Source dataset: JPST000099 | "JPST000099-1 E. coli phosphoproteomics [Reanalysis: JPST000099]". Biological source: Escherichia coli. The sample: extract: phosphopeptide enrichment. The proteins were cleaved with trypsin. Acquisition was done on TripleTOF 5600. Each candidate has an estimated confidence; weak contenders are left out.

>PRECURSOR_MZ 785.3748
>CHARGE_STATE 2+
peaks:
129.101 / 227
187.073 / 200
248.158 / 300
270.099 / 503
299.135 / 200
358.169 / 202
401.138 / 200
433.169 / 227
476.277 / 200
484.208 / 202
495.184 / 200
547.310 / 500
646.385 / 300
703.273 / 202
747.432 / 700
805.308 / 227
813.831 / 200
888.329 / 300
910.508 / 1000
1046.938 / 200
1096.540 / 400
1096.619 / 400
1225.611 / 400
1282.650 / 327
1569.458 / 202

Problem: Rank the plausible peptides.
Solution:
1. ESAGEGEYTVADITK (prob. 0.99)

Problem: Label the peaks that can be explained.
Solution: 248.16 y2, 476.28 y4, 547.31 y5, 646.39 y6, 747.43 y7, 805.31 b8-H2O, 910.51 y8, 1096.54 y10, 1225.61 y11, 1282.65 y12